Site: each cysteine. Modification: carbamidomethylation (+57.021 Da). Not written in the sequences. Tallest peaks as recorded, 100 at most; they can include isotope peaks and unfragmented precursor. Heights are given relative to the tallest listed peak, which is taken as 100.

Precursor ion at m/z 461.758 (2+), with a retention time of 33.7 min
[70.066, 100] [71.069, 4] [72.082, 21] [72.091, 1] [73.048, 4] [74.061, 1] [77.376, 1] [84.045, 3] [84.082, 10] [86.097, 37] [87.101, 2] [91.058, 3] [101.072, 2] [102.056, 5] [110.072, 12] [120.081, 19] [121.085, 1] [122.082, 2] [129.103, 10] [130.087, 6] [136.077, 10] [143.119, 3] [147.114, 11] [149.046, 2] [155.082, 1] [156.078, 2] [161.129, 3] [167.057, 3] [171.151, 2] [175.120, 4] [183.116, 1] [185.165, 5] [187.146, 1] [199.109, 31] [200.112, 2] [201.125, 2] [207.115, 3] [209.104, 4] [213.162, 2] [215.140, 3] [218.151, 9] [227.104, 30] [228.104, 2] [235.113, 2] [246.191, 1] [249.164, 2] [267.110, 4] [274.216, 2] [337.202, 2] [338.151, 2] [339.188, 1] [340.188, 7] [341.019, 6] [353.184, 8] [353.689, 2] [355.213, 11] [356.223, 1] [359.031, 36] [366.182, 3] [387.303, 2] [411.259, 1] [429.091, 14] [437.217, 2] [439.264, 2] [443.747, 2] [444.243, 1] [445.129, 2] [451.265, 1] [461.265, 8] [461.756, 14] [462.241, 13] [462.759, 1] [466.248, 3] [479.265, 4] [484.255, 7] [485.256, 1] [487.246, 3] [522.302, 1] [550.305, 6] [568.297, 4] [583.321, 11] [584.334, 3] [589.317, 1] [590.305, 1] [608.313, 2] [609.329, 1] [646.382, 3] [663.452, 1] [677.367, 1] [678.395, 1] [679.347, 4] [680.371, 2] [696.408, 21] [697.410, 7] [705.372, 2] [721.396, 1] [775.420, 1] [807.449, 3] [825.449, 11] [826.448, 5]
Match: PELVEHAK
Confidence: 0.99
Calculated monoisotopic mass: 921.4920 Da; Matched intensity: 68%; Bond coverage: 7 of 7; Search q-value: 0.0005; Protein: Methylmalonate-semialdehyde/malonate-semialdehyde dehydrogenase [acylating], mitochondrial (ALDH6A1, Q02252); Protein positions: 334-341; Precursor neutral mass: 921.501 Da; Cleavage: one end was not made by the enzyme
Labelled peaks: imm P (70.066), imm L/I (86.097), a2 (199.109), b2 (227.104), imm V (72.082), y6 (696.408), precursor(2+) (461.756), imm H (110.072), y3 (355.213), y7 (825.449), y1 (147.114), y5 (583.321), imm K-NH3 (84.082), y1-H2O (129.103), y2 (218.151), b6(2+) (353.184), b3 (340.188), y6 iso1 (697.410), y4 (484.255), y1-NH3 (130.087), imm E (102.056), LV-CO internal (185.165), y7 iso1 (826.448), b5 (568.297), LVEH internal (479.265), HA internal (209.104), EH internal (267.110), imm P iso1 (71.069), imm E-H2O (84.045), VEH internal (366.182), y7-H2O (807.449), y4-H2O (466.248), a2 iso1 (200.112), y2-NH3 (201.125), b6(2+) iso1 (353.689), imm L/I iso1 (87.101), y3-H2O (337.202), LV internal (213.162), VEHA internal (437.217), b4 (439.264), a4 (411.259), y4 iso1 (485.256), y6-H2O (678.395)

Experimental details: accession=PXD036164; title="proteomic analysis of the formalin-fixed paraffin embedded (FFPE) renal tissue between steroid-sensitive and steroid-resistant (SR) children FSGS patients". The sample was taken from Homo sapiens. Conditions of this sample: material: kidney biopsy, formalin-fixed paraffin-embedded; clinical group: focal segmental glomerulosclerosis (children). Cleaved with trypsin. Mass spectrometer: Q Exactive HF. Fragmentation method: HCD.